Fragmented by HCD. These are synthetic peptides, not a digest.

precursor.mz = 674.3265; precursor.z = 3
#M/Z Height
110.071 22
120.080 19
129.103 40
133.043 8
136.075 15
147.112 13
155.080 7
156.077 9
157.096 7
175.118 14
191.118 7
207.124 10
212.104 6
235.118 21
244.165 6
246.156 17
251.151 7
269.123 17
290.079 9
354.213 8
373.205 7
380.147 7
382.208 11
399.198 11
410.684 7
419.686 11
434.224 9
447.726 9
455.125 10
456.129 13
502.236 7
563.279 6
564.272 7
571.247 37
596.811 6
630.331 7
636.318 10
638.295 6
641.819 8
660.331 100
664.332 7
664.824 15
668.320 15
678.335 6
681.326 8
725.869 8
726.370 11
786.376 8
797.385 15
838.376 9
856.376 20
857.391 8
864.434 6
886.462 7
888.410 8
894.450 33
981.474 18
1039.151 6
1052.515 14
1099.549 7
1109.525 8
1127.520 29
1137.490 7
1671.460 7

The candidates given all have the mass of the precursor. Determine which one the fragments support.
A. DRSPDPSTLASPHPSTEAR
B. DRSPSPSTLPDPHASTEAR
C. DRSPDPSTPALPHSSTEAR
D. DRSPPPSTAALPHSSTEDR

DRSPDPSTLASPHPSTEAR, option A. Matched b and y fragment ions: 17 for A, 4 for B, 7 for C and 2 for D.

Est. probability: 0.99
Identified fragments: {"y6": 660.331, "b5": 571.247, "y8": 894.450, "b11": 1127.520, "imm. H": 110.071, "internal PH": 235.118, "b8": 856.376, "y9": 981.474, "y2": 246.156, "y7": 797.385, "parent-18(3+)": 668.320, "y10": 1052.515, "y1": 175.118, "b8-18(2+)": 419.686, "y14(2+) isotope": 726.370, "y7(2+)": 399.198, "internal PH-28": 207.124, "b8-18": 838.376, "y8(2+)": 447.726, "y14(2+)": 725.869, "b17(2+)": 888.410, "b13(2+)": 681.326, "b11-18": 1109.525, "internal STLA": 373.205, "b11(2+)": 564.272, "y5": 563.279}